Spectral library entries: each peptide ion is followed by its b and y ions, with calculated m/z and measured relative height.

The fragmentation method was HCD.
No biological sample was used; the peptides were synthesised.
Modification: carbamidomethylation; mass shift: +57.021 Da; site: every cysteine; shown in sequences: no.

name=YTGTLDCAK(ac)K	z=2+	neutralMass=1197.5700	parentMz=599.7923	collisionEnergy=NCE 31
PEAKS
{147.113, 90} (y1)
{265.118, 250} (b2)
{317.218, 170} (y2)
{388.255, 80} (y3)
{388.702, 30} (y6++)
{423.187, 30} (b4)
{518.261, 50} (y9++)
{548.286, 230} (y4)
{663.313, 400} (y5)
{776.397, 320} (y6)
{877.445, 150} (y7)
{934.466, 999} (y8)
{1035.514, 320} (y9)

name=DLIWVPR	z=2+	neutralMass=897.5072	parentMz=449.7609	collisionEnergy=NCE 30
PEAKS
{175.119, 50} (y1)
{229.118, 340} (b2)
{272.172, 170} (y2)
{279.163, 10} (y4++)
{335.705, 30} (y5++)
{342.202, 30} (b3)
{371.240, 250} (y3)
{557.319, 999} (y4)
{670.404, 350} (y5)

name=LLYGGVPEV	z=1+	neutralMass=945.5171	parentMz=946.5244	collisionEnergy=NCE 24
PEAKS
{344.182, 569} (y3)
{390.239, 10} (b3)
{443.250, 40} (y4)
{504.282, 80} (b5)
{557.293, 30} (y6)
{603.350, 999} (b6)
{700.403, 20} (b7)
{720.356, 60} (y7)
{829.445, 60} (b8)

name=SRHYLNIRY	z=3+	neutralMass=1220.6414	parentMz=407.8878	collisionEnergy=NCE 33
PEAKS
{182.081, 34} (y1)
{191.103, 136} (b3++)
{244.140, 284} (b2)
{272.635, 114} (b4++)
{329.177, 23} (b5++)
{338.182, 79} (y2)
{381.199, 999} (b3)
{386.198, 57} (b6++)
{451.266, 204} (y3)
{544.263, 477} (b4)
{565.309, 840} (y4)
{657.347, 34} (b5)
{678.393, 386} (y5)
{771.390, 23} (b6)
{841.457, 68} (y6)

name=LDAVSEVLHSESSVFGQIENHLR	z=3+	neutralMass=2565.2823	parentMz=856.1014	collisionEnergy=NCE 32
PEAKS
{175.119, 270} (y1)
{229.118, 849} (b2)
{288.203, 120} (y2)
{300.155, 999} (b3)
{391.219, 60} (y6++)
{399.224, 120} (b4)
{425.262, 90} (y3)
{455.249, 70} (y7++)
{483.759, 80} (y8++)
{539.305, 270} (y4)
{557.294, 240} (y9++)
{634.312, 70} (b12++)
{668.347, 659} (y5)
{714.367, 60} (b7)
{781.432, 450} (y6)
{870.427, 340} (y15++)
{909.490, 240} (y7)
{926.969, 200} (y16++)
{966.512, 869} (y8)
{976.503, 100} (y17++)
{1084.540, 330} (y19++)
{1113.580, 589} (y9)
{1134.074, 120} (y20++)
{1169.593, 130} (y21++)
{1180.584, 80} (b11)
{1227.106, 60} (y22++)
{1354.649, 110} (b13)
{1386.712, 110} (y12)
{1602.787, 210} (y14)
{1739.846, 90} (y15)

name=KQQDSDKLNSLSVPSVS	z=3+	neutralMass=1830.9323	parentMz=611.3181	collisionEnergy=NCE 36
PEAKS
{106.050, 984} (y1)
{205.118, 634} (y2)
{257.161, 159} (b2)
{292.150, 79} (y3)
{385.219, 174} (b3)
{389.203, 999} (y4)
{472.246, 95} (b8++)
{500.246, 349} (b4)
{529.267, 143} (b9++)
{572.783, 397} (b10++)
{587.278, 111} (b5)
{629.325, 222} (b11++)
{672.841, 618} (b12++)
{702.305, 317} (b6)
{722.376, 935} (b13++)
{770.902, 95} (b14++)
{814.418, 190} (b15++)
{830.400, 143} (b7)
{943.484, 127} (b8)
{1057.527, 159} (b9)
{1144.559, 63} (b10)

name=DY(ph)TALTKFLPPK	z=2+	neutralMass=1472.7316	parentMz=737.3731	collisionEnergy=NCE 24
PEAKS
{147.113, 30} (y1)
{244.166, 110} (y2)
{341.218, 999} (y3)
{359.064, 80} (b2)
{454.302, 70} (y4)
{460.112, 80} (b3)
{531.149, 100} (b4)
{558.345, 90} (y10++)
{567.268, 10} (b9++)
{601.371, 30} (y5)
{615.794, 30} (b10++)
{644.233, 80} (b5)
{679.860, 100} (y11++)
{729.466, 80} (y6)
{745.280, 60} (b6)
{830.513, 210} (y7)
{873.375, 10} (b7)
{943.598, 90} (y8)
{1014.635, 80} (y9)
{1020.444, 50} (b8)
{1133.528, 649} (b9)
{1230.581, 70} (b10)

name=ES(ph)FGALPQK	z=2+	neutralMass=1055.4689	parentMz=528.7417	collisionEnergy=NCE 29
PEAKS
{147.113, 160} (y1)
{275.171, 40} (y2)
{297.048, 30} (b2)
{372.224, 999} (y3)
{380.721, 20} (y7++)
{485.308, 300} (y4)
{556.345, 120} (y5)
{613.367, 470} (y6)
{760.435, 70} (y7)

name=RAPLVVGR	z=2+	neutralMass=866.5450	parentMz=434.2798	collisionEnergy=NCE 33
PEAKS
{175.119, 989} (y1)
{228.146, 190} (b2)
{232.140, 100} (y2)
{320.711, 190} (y6++)
{331.209, 130} (y3)
{430.277, 220} (y4)
{438.282, 370} (b4)
{537.351, 639} (b5)
{543.361, 140} (y5)
{636.419, 250} (b6)
{640.414, 999} (y6)
{693.441, 240} (b7)
{711.451, 719} (y7)

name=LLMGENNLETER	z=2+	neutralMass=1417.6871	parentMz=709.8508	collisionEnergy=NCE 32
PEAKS
{175.119, 120} (y1)
{227.175, 579} (b2)
{304.162, 50} (y2)
{405.209, 210} (y3)
{531.247, 10} (y9++)
{534.252, 260} (y4)
{596.767, 80} (y10++)
{647.336, 160} (y5)
{761.379, 150} (y6)
{875.422, 350} (y7)
{1004.464, 160} (y8)
{1061.486, 999} (y9)
{1192.526, 969} (y10)
{1305.610, 70} (y11)

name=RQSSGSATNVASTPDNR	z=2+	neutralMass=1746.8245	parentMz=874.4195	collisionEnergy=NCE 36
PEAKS
{175.119, 140} (y1)
{285.167, 30} (b2)
{289.162, 999} (y2)
{445.210, 20} (b9++)
{494.744, 40} (b10++)
{501.242, 90} (y4)
{602.289, 30} (y5)
{603.284, 20} (b6)
{674.322, 20} (b7)
{689.321, 50} (y6)
{760.358, 60} (y7)
{775.369, 40} (b8)
{859.427, 90} (y8)
{889.412, 90} (b9)
{973.470, 30} (y9)
{988.481, 40} (b10)
{1059.518, 70} (b11)
{1074.517, 30} (y10)
{1145.555, 30} (y11)
{1146.550, 60} (b12)
{1232.587, 20} (y12)
{1247.597, 80} (b13)
{1289.608, 30} (y13)
{1459.677, 360} (b15)
{1463.672, 50} (y15)
{1573.720, 40} (b16)
{1591.731, 60} (y16)

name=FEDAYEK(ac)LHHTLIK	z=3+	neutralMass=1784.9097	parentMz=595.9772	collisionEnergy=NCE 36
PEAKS
{147.113, 999} (y1)
{187.144, 40} (y3++)
{260.197, 689} (y2)
{277.118, 729} (b2)
{373.281, 260} (y3)
{392.145, 579} (b3)
{474.329, 450} (y4)
{516.322, 250} (y8++)
{580.843, 200} (y9++)
{611.388, 749} (y5)
{662.375, 529} (y10++)
{697.893, 370} (y11++)
{748.446, 929} (y6)
{755.407, 539} (y12++)
{819.928, 160} (y13++)
{861.531, 440} (y7)
{1031.636, 480} (y8)
{1160.679, 490} (y9)
{1323.742, 90} (y10)

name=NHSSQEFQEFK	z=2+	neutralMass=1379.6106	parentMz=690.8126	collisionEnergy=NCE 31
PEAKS
{147.113, 180} (y1)
{252.109, 999} (b2)
{294.181, 370} (y2)
{339.141, 150} (b3)
{415.675, 30} (b7++)
{423.224, 110} (y3)
{426.173, 20} (b4)
{479.704, 20} (b8++)
{544.226, 30} (b9++)
{551.282, 90} (y4)
{554.232, 40} (b5)
{633.791, 230} (y10++)
{683.274, 160} (b6)
{698.351, 140} (y5)
{827.393, 100} (y6)
{830.343, 90} (b7)
{955.452, 70} (y7)
{958.401, 70} (b8)
{1042.484, 310} (y8)
{1087.444, 130} (b9)
{1129.516, 639} (y9)
{1234.512, 30} (b10)

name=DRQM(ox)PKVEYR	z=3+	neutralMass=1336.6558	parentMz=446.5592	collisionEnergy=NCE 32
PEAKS
{175.119, 140} (y1)
{200.601, 20} (b3++)
{272.135, 100} (b2)
{274.118, 80} (b4++)
{283.650, 60} (y4++)
{338.182, 609} (y2)
{347.698, 20} (y5++)
{386.692, 30} (b6++)
{396.224, 150} (y6++)
{400.194, 370} (b3)
{436.226, 60} (b7++)
{467.225, 579} (y3)
{469.742, 30} (y7++)
{500.748, 60} (b8++)
{533.771, 10} (y8++)
{547.229, 340} (b4)
{566.293, 999} (y4)
{582.279, 20} (b9++)
{694.388, 150} (y5)
{772.377, 30} (b6)
{791.441, 120} (y6)